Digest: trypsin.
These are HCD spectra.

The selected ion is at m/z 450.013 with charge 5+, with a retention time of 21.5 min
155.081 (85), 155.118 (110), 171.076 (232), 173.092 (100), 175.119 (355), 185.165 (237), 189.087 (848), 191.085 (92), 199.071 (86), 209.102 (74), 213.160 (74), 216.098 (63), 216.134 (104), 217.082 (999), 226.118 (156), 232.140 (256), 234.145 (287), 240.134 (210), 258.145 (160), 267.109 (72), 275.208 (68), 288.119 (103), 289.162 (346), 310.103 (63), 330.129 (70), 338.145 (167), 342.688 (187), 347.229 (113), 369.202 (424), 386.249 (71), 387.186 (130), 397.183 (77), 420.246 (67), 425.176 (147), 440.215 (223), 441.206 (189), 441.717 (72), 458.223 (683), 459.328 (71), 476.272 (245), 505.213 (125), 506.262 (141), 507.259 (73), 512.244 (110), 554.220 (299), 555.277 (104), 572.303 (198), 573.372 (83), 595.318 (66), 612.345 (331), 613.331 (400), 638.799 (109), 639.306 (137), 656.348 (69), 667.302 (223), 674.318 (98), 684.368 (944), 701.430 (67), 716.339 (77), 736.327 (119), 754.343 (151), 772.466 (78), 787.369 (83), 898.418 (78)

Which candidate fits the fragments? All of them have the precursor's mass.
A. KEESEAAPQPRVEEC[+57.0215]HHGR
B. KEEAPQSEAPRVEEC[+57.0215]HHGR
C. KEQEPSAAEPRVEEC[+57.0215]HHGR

B (KEEAPQSEAPRVEEC[+57.0215]HHGR). Count the b and y ions that match: 7 for A, 10 for B and 6 for C.

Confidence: 99%
Fragment annotation: 175.119 [y1], 232.140 [y2], 369.202 [y3], 506.262 [y4], 638.799 [y10^2+], 674.318 [y11^2+], 258.145 [b2], 387.186 [b3], 458.223 [b4], 555.277 [b5], 240.134 [b2-18], 440.215 [b4-18], 288.119 [int(SEA)], 330.129 [int(EEA)], 639.306 [y10^2+ isotope]